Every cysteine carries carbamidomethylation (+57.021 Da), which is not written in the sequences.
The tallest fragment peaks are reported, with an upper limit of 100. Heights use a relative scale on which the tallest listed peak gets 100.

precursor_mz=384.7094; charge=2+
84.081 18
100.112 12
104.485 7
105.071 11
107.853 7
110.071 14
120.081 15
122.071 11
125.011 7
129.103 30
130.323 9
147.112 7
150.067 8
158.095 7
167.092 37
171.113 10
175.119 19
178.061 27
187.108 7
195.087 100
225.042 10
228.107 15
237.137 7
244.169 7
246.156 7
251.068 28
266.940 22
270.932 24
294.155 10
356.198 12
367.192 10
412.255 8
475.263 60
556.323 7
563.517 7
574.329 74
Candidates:
1. GHVTQAR (confidence 0.98)
PTMs: none
Formula: C31H53N13O10
Matched intensity: 52%
Bonds covered: 5 of 6
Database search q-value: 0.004
Precursor neutral mass: 767.404 Da
Cleavage: one end was not made by the enzyme
Stretches of unproven order: T4-Q5
Annotated peaks: 195.087 (b2) | 574.329 (y5) | 475.263 (y4) | 167.092 (a2) | 175.119 (y1) | 110.071 (immonium H) | 356.198 (y6^2+) | 294.155 (b3) | 556.323 (y5-H2O) | 246.156 (y2) | 158.095 (y1-NH3)

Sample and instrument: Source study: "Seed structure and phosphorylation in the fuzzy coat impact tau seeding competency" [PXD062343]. Sample species: Homo sapiens. The proteins had been digested by trypsin. Peptides were fragmented with HCD and the spectra were recorded on Orbitrap Exploris 480.